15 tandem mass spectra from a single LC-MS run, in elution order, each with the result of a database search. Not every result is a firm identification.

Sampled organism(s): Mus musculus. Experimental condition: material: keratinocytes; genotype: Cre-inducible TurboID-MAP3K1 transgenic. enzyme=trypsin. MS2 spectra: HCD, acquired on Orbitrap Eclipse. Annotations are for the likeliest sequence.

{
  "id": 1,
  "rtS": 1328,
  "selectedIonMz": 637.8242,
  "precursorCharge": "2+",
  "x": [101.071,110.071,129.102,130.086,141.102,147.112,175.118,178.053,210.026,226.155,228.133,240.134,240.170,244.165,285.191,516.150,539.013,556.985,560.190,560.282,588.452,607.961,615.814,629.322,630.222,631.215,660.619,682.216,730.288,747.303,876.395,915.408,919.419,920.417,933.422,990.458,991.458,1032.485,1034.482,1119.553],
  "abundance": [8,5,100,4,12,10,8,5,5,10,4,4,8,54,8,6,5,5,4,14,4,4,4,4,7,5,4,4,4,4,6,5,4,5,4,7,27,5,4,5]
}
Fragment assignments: y1 at 147.112 | y2 at 244.165 | y8 at 919.419 | y9 at 990.458 | b2 at 285.191 | y1-NH3 at 130.086 | y2-H2O at 226.155 | a1 at 129.102
Match: [+57.0215]-VKADC[+57.0215]DVSVPK
Probability: 35%
Not ruled out: none of these 65%
Precursor neutral mass: 1273.634 Da

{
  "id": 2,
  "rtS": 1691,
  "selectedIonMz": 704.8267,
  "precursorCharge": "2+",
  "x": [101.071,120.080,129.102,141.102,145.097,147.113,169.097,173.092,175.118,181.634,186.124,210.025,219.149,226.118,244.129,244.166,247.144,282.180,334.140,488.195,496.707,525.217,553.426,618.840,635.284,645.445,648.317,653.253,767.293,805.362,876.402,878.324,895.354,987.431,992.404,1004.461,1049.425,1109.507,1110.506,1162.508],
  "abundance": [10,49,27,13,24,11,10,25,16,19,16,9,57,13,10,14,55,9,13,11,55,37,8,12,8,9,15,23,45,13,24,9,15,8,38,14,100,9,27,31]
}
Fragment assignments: y1 at 175.118 | y5 at 653.253 | y6 at 767.293 | y7 at 895.354 | y8 at 992.404 | y8²⁺ at 496.707 | y9 at 1049.425 | y9²⁺ at 525.217 | y10 at 1162.508 | b2 at 247.144 | y7-NH3 at 878.324 | y8-NH3²⁺ at 488.195 | a2 at 219.149 | internal PQ at 226.118 | imm. Q at 101.071 | imm. F at 120.080
Match: VFIGPQNC[+71.0371]SC[+57.0215]GR
Probability: 70%
Not ruled out: none of these 30%
Precursor neutral mass: 1407.639 Da

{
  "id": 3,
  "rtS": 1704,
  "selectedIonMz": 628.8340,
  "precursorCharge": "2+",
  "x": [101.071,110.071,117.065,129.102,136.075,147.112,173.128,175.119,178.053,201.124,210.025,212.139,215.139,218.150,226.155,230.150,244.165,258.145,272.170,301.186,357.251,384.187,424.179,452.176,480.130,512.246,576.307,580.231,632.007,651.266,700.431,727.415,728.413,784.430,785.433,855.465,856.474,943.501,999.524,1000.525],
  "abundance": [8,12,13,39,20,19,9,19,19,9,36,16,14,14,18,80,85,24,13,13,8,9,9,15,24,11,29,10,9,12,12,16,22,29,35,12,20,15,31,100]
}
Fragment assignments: y1 at 175.119 | y2 at 272.170 | y7 at 727.415 | y8 at 784.430 | y9 at 855.465 | y11 at 999.524 | b2 at 258.145 | b4-H2O at 384.187 | b6-H2O at 512.246 | a1 at 117.065 | a2 at 230.150
Match: [+57.0215]-SLGSAGPSGTLPR
Probability: 35%
Not ruled out: none of these 65%
Precursor neutral mass: 1255.653 Da

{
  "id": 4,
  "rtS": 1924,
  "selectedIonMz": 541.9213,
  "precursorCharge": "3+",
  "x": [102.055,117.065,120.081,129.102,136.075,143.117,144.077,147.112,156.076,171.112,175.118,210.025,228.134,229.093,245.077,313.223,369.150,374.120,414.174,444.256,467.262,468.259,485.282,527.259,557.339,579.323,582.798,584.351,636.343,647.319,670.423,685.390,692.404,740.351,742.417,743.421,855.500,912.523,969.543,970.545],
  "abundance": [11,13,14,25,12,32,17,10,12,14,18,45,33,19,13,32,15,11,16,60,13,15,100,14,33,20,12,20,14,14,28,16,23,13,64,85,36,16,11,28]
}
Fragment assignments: no ion series assigned
Match: none found
Precursor neutral mass: 1622.742 Da

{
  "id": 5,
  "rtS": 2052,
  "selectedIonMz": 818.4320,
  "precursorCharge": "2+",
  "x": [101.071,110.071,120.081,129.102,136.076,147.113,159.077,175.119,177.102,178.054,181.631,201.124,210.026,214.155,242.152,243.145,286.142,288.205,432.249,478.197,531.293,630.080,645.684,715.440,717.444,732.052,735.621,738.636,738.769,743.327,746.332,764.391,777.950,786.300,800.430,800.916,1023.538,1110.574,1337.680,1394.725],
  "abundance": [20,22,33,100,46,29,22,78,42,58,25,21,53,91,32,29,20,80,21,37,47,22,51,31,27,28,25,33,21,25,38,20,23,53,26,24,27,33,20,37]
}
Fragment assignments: y1 at 147.113 | y11 at 1023.538 | y12 at 1110.574 | y15 at 1337.680 | y16 at 1394.725 | b2 at 242.152 | y1-H2O at 129.102 | a1 at 101.071 | a2 at 214.155
Match: [+57.0215]-AIGGGLSSSGGLSSSTIK
Probability: 30%
Not ruled out: none of these 70%
Precursor neutral mass: 1634.849 Da

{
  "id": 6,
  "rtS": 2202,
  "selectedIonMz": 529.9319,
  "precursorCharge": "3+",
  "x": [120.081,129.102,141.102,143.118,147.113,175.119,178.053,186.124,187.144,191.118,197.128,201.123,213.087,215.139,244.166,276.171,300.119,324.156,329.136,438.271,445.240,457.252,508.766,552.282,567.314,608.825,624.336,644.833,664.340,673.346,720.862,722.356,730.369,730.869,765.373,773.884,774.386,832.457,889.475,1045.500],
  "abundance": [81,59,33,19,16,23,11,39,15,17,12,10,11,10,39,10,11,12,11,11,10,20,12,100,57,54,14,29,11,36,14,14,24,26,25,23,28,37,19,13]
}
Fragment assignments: y1 at 147.113 | y8 at 832.457 | y13²⁺ at 720.862 | b5²⁺ at 329.136 | y1-H2O at 129.102 | y9-H2O²⁺ at 457.252 | a2 at 191.118 | imm. F at 120.081
Match: FADEH[+57.0215]VPGSPFTVK
Probability: 15%
Not ruled out: FAD[+57.0215]EHVPGSPFTVK 10%; FADE[+57.0215]HVPGSPFTVK 10%; none of these 65%
These differ only in where the modification sits.
Precursor neutral mass: 1586.774 Da

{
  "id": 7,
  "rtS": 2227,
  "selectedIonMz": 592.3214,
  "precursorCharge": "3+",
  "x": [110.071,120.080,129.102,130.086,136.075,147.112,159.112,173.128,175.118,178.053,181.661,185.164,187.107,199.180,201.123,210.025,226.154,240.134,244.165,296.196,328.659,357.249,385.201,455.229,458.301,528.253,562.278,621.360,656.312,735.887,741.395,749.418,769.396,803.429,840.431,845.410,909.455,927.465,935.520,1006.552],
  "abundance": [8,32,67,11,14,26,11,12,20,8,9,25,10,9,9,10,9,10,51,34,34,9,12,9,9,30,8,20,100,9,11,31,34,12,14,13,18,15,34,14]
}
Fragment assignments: y1 at 147.112 | y2 at 244.165 | y3 at 357.249 | y4 at 458.301 | y5 at 621.360 | y6 at 749.418 | y8 at 935.520 | y9 at 1006.552 | b4 at 528.253 | b5 at 656.312 | b5²⁺ at 328.659 | b6 at 769.396 | b6²⁺ at 385.201 | b7 at 840.431 | b8 at 927.465 | y1-H2O at 129.102 | y1-NH3 at 130.086 | y2-H2O at 226.154 | b8-H2O at 909.455 | b8-H2O²⁺ at 455.229 | a6 at 741.395 | internal SV-CO at 159.112 | internal SV at 187.107 | imm. Y at 136.075
Match: [+57.0215]-NRAEQLASVQYTLPK
Probability: 60%
Not ruled out: NRAE[+57.0215]QLASVQYTLPK 10%; none of these 30%
These differ only in where the modification sits.
Precursor neutral mass: 1773.942 Da

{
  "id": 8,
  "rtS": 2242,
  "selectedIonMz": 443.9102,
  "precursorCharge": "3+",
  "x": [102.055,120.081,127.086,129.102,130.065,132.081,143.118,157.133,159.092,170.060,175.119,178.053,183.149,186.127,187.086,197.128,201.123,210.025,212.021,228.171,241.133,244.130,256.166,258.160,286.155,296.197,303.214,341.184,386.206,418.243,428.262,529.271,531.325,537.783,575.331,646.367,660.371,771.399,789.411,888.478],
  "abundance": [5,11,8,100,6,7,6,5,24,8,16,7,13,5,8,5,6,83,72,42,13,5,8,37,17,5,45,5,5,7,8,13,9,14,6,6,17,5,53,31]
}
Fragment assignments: y1 at 175.119 | y2 at 303.214 | y3 at 418.243 | y4 at 531.325 | y5 at 660.371 | y6 at 789.411 | y7 at 888.478 | y8²⁺ at 537.783 | b2 at 256.166 | y6-H2O at 771.399 | y6-H2O²⁺ at 386.206 | y8-NH3²⁺ at 529.271 | a1 at 129.102 | a2 at 228.171 | internal DK at 244.130 | internal VW-CO at 258.160 | internal VW at 286.155 | imm. E at 102.055 | imm. W at 159.092
Match: [+57.0215]-VVWVEEIDKR
Probability: 50%
Not ruled out: [+57.0215]-VVWVEELDKR 20%; none of these 30%
The I/L forms fit the peaks equally well.
Precursor neutral mass: 1328.709 Da

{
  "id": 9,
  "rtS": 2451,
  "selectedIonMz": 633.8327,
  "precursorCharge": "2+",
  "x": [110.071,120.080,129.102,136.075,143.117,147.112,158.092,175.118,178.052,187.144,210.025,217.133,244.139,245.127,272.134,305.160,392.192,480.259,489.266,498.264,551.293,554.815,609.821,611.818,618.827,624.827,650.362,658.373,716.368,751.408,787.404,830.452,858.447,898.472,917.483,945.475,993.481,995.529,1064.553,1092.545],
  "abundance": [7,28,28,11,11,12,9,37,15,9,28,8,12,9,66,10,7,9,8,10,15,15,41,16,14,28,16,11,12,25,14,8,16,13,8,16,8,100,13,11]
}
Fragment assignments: y1 at 175.118 | y4 at 480.259 | y5 at 551.293 | y6 at 650.362 | y7 at 751.408 | y8 at 898.472 | y9 at 995.529 | y9²⁺ at 498.264 | b2 at 272.134 | b6 at 716.368 | b7 at 787.404 | b8 at 858.447 | b9 at 945.475 | b10 at 1092.545 | y1-NH3 at 158.092 | y2-NH3 at 305.160 | y3-NH3 at 392.192 | y9-H2O²⁺ at 489.266 | a2 at 244.139 | a8 at 830.452 | a9 at 917.483 | a10 at 1064.553 | p-H2O²⁺ at 624.827 | internal PF-CO at 217.133 | internal PF at 245.127 | imm. F at 120.080
Match: [+27.9949]-SRPFTVAASFR
Probability: 55%
Not ruled out: S[+27.9949]RPFTVAASFR 30%; none of these 15%
These differ only in where the modification sits.
Source protein: LIM domain and actin-binding protein 1 (Lima1, Q9ERG0)
Protein positions: 586-596
Species: Mus musculus
Precursor neutral mass: 1265.651 Da

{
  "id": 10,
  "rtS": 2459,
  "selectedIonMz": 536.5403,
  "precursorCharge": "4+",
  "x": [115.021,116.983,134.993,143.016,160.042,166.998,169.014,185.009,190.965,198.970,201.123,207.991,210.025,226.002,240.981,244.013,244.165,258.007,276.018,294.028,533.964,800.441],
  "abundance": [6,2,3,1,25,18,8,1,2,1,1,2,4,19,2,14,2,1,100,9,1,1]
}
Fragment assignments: no ion series assigned
Match: unknown
Precursor neutral mass: 2142.132 Da

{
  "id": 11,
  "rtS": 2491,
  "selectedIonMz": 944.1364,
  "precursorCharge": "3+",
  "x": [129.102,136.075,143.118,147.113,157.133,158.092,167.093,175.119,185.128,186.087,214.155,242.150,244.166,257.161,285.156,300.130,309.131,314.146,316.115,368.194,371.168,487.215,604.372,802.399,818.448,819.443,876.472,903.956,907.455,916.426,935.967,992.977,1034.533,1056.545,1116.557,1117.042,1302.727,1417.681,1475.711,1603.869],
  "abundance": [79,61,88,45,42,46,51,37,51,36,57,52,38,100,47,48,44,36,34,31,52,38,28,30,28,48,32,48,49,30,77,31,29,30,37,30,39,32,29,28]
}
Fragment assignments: y1 at 147.113 | y5 at 604.372 | y16²⁺ at 907.455 | y17²⁺ at 935.967 | y20²⁺ at 1116.557 | b2 at 185.128 | y1-H2O at 129.102 | y17-CH4SO²⁺ at 903.956 | a2 at 157.133
Match: LAAEDVTFIGPDTH[+57.0215]AIQAM[+15.9949]GDKIESK
Probability: 15%
Not ruled out: LAAEDVTFIGPDTHAIQAM[+15.9949]GD[+57.0215]KIESK 10%; LAAEDVTFIGPD[+57.0215]THAIQAM[+15.9949]GDKIESK 10%; none of these 65%
These differ only in where the modification sits.
Precursor neutral mass: 2829.387 Da

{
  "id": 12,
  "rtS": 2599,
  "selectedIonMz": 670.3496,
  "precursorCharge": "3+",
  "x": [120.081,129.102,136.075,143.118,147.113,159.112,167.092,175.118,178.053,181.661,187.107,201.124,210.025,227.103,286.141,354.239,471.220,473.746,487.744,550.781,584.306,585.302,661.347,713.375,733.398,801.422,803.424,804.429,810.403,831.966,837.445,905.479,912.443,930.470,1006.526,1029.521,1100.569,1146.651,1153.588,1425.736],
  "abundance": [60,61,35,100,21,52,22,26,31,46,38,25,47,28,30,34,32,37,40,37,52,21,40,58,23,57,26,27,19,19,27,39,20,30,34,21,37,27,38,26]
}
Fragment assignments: y1 at 147.113 | y7 at 801.422 | y8 at 930.470 | y9 at 1029.521 | y10 at 1100.569 | y10²⁺ at 550.781 | y13 at 1425.736 | y13²⁺ at 713.375 | b2 at 286.141 | b4 at 471.220 | b5 at 584.306 | b7 at 810.403 | y1-H2O at 129.102 | y8-H2O at 912.443 | a1 at 143.118
Match: [+57.0215]-LDANIPEVAVEGPEGKWK
Probability: 50%
Not ruled out: LD[+57.0215]ANIPEVAVEGPEGKWK 20%; none of these 30%
These differ only in where the modification sits.
Precursor neutral mass: 2008.027 Da

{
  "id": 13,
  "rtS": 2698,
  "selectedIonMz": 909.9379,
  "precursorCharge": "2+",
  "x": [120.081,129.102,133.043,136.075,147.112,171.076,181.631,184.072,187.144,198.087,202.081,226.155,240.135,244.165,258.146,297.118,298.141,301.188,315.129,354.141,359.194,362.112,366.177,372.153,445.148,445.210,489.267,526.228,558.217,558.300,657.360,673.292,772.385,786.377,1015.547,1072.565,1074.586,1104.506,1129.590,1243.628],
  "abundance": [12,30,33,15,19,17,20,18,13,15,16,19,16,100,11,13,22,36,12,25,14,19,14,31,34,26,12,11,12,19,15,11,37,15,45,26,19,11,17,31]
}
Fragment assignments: y1 at 147.112 | y2 at 244.165 | y3 at 359.194 | y9 at 1015.547 | y10 at 1129.590 | y11 at 1243.628 | b2 at 202.081 | b3 at 362.112 | y1-H2O at 129.102 | y2-H2O at 226.155 | b2-H2O at 184.072 | b4-H2O at 445.148 | internal PAE at 298.141 | internal PAEF at 445.210 | internal EFIV at 489.267 | internal PAEFIV at 657.360 | imm. F at 120.081 | imm. C(cam) at 133.043
Match: [+57.0215]-SGC[+57.0215]TINNPAEFIVDPK
Probability: 70%
Not ruled out: none of these 30%
Precursor neutral mass: 1817.861 Da

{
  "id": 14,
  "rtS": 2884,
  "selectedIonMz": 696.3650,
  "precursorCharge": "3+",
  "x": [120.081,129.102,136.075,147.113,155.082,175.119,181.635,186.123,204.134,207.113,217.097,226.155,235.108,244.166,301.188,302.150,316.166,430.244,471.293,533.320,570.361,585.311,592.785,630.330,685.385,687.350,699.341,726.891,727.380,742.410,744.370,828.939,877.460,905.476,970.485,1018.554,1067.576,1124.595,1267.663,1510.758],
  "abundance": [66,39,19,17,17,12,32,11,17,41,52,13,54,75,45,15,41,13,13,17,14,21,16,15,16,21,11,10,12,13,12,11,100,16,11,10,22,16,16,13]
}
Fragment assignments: y1 at 147.113 | y2 at 244.166 | y4 at 471.293 | y5 at 570.361 | y6 at 742.410 | y9 at 1067.576 | y10 at 1124.595 | y13²⁺ at 726.891 | y15²⁺ at 828.939 | y16²⁺ at 877.460 | y16³⁺ at 585.311 | b2 at 235.108 | y1-H2O at 129.102 | y2-H2O at 226.155 | b2-H2O at 217.097 | b3-H2O at 316.166 | a2 at 207.113 | internal PG at 155.082 | internal PGF at 302.150 | internal PGFK at 430.244 | imm. F at 120.081
Match: FSVPGFKAEGPEVD[+57.0215]VNLPK
Probability: 45%
Not ruled out: FSVPGFKAEGPE[+57.0215]VDVNLPK 25%; none of these 30%
These differ only in where the modification sits.
Precursor neutral mass: 2086.073 Da

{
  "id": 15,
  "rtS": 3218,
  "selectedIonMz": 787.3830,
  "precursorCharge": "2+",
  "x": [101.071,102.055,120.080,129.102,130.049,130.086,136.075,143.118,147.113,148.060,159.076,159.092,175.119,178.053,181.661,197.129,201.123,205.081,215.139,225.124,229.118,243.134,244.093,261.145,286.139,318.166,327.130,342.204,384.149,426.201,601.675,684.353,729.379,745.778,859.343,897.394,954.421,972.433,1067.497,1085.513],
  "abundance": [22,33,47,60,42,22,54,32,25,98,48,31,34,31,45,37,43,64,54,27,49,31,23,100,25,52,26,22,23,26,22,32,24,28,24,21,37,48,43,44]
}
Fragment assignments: y1 at 148.060 | y2 at 261.145 | b3 at 244.093 | b9 at 859.343 | b10 at 972.433 | b11 at 1085.513 | y1-H2O at 130.049 | y2-H2O at 243.134 | b4-H2O at 327.130 | b5-H2O at 426.201 | b10-H2O at 954.421 | b11-H2O at 1067.497 | a2 at 101.071 | internal GDL at 286.139 | internal DLL at 342.204 | imm. E at 102.055
Match: AGDTVGE[+57.0215]GDLLVELE
Probability: 20%
Not ruled out: AGDTVGEGD[+57.0215]LLVELE 20%; none of these 60%
These differ only in where the modification sits.
Precursor neutral mass: 1572.751 Da